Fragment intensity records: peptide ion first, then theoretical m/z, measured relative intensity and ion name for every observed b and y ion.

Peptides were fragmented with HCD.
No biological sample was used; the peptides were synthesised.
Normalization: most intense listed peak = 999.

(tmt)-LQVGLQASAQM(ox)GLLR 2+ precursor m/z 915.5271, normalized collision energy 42
{175.119, 619} [y1]
{288.203, 80} [y2]
{343.254, 999} [b1]
{401.287, 30} [y3]
{458.309, 220} [y4]
{471.313, 919} [b2]
{570.381, 210} [b3]
{627.403, 330} [b4]
{740.487, 180} [b5]
{868.545, 120} [b6]
{939.582, 70} [b7]
{1026.615, 80} [b8]
{1097.652, 30} [b9]
{1225.710, 10} [b10]

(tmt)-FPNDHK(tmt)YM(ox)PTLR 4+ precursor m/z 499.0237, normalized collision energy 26
{399.898, 999} [b6+++]
{420.714, 333} [b5++]
{430.911, 333} [y8+++]
{454.252, 666} [b7+++]
{486.303, 999} [y4]
{503.264, 999} [b8+++]
{577.334, 666} [y7++]
{703.361, 666} [b4]

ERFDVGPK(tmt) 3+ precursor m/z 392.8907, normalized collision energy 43
{237.168, 240} [y2++]
{286.151, 140} [b2]
{376.276, 999} [y1]
{433.219, 40} [b3]
{473.328, 290} [y2]
{530.350, 70} [y3]
{548.246, 659} [b4]
{647.315, 20} [b5]
{704.336, 20} [b6]

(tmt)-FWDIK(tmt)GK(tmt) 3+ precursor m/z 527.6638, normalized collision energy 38
{376.276, 50} [y1]
{377.239, 220} [b1]
{395.781, 90} [y3++]
{433.297, 190} [y2]
{452.323, 999} [y4++]
{509.837, 140} [y5++]
{563.318, 60} [b2]
{574.847, 50} [b5++]
{602.876, 300} [y6++]
{678.345, 420} [b3]
{790.555, 20} [y3]
{791.429, 30} [b4]
{1018.666, 10} [y5]

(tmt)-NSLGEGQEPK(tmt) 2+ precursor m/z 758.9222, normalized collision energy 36
{344.213, 160} [b1]
{376.276, 40} [y1]
{431.245, 180} [b2]
{473.328, 999} [y2]
{544.329, 200} [b3]
{601.351, 50} [b4]
{602.371, 60} [y3]
{730.393, 250} [b5]
{787.451, 230} [y5]
{915.473, 200} [b7]
{973.515, 230} [y7]
{1044.516, 350} [b8]
{1173.631, 110} [y9]

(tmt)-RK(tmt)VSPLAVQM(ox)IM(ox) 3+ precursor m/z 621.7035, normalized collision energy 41
{166.053, 569} [y1]
{279.137, 180} [y2]
{386.271, 20} [b1]
{421.802, 20} [b3++]
{426.173, 10} [y3]
{465.318, 50} [b4++]
{513.845, 30} [b5++]
{570.387, 370} [b6++]
{605.905, 999} [b7++]
{655.440, 519} [b8++]
{719.469, 490} [b9++]
{792.987, 30} [b10++]
{1210.804, 30} [b7]
{1309.872, 20} [b8]

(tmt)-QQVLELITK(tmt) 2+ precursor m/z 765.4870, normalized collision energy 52
{358.229, 999} [b1]
{376.276, 180} [y1]
{477.323, 130} [y2]
{486.287, 699} [b2]
{585.356, 270} [b3]
{590.407, 40} [y3]
{698.440, 120} [b4]
{703.492, 10} [y4]
{827.482, 110} [b5]
{940.567, 10} [b6]

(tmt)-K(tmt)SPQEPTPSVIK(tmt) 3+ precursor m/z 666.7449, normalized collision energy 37
{294.218, 60} [b1++]
{294.718, 10} [y3++]
{337.734, 180} [b2++]
{338.234, 40} [y4++]
{376.276, 519} [y1]
{386.260, 30} [b3++]
{386.760, 270} [y5++]
{437.284, 30} [y6++]
{450.289, 480} [b4++]
{485.810, 20} [y7++]
{489.360, 460} [y2]
{514.811, 999} [b5++]
{563.337, 410} [b6++]
{587.428, 140} [b1]
{588.428, 210} [y3]
{613.861, 350} [b7++]
{614.361, 160} [y9++]
{674.460, 110} [b2]
{675.460, 220} [y4]
{705.903, 80} [b9++]
{706.403, 40} [y11++]
{755.438, 30} [b10++]
{771.513, 30} [b3]
{772.513, 559} [y5]
{811.980, 20} [b11++]
{873.561, 70} [y6]
{899.571, 70} [b4]
{970.613, 190} [y7]
{1028.614, 150} [b5]
{1099.656, 20} [y8]
{1226.714, 40} [b7]
{1227.715, 20} [y9]
{1324.767, 20} [y10]
{1411.799, 10} [y11]

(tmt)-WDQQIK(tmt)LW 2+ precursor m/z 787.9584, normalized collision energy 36
{205.097, 40} [y1]
{416.250, 210} [b1]
{531.276, 769} [b2]
{629.371, 999} [b6++]
{659.335, 270} [b3]
{675.439, 519} [y3]
{685.913, 420} [b7++]
{787.394, 509} [b4]
{900.478, 480} [b5]
{916.582, 170} [y5]
{1044.640, 330} [y6]
{1159.667, 350} [y7]

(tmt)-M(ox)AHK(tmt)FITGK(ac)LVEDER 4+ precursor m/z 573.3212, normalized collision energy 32
{175.119, 160} [y1]
{293.154, 100} [b3++]
{304.162, 999} [y2]
{314.858, 250} [b4+++]
{324.153, 80} [y5++]
{363.881, 470} [b5+++]
{377.206, 20} [b1]
{380.695, 30} [y6++]
{401.576, 230} [b6+++]
{419.188, 200} [y3]
{435.258, 90} [b7+++]
{454.265, 70} [b8+++]
{465.748, 40} [y7++]
{471.783, 110} [b4++]
{510.967, 749} [b9+++]
{545.318, 160} [b5++]
{548.231, 629} [y4]
{548.662, 170} [b10+++]
{569.328, 20} [y12+++]
{581.685, 20} [b11+++]
{601.860, 210} [b6++]
{647.299, 689} [y5]
{652.383, 100} [b7++]
{663.041, 20} [b13+++]
{680.894, 140} [b8++]
{760.384, 370} [y6]
{765.947, 360} [b9++]
{822.489, 130} [b10++]
{930.489, 40} [y7]
{987.511, 100} [y8]
{1088.558, 100} [y9]

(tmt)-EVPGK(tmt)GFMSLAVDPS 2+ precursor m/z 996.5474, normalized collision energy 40
{203.103, 460} [y2]
{318.130, 80} [y3]
{359.213, 999} [b1]
{458.281, 470} [b2]
{555.334, 30} [b3]
{587.355, 200} [b7++]
{612.355, 20} [b4]
{652.875, 230} [b8++]
{696.391, 490} [b9++]
{752.934, 180} [b10++]
{788.452, 120} [b11++]
{837.986, 10} [b12++]
{895.500, 50} [b13++]
{969.613, 30} [b5]
{1026.635, 20} [b6]
{1173.703, 20} [b7]
{1304.744, 10} [b8]
{1391.776, 10} [b9]

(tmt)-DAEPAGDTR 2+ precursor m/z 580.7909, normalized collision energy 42
{175.119, 200} [y1]
{276.167, 999} [y2]
{345.197, 170} [b1]
{416.234, 100} [b2]
{545.277, 330} [b3]
{616.305, 130} [y6]
{642.330, 40} [b4]
{713.367, 60} [b5]
{816.385, 130} [y8]
{885.415, 200} [b7]

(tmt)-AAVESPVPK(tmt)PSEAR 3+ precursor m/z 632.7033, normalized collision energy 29
{175.119, 77} [y1]
{246.156, 538} [y2]
{301.207, 77} [b1]
{372.244, 77} [b2]
{471.313, 77} [b3]
{507.301, 577} [y7++]
{559.283, 115} [y5]
{600.355, 307} [b4]
{605.361, 154} [y9++]
{648.877, 577} [y10++]
{669.413, 423} [b9++]
{687.387, 307} [b5]
{713.399, 115} [y11++]
{762.933, 77} [y12++]
{798.451, 154} [y13++]
{825.977, 999} [b12++]
{861.496, 230} [b13++]
{883.509, 269} [b7]
{1013.594, 384} [y7]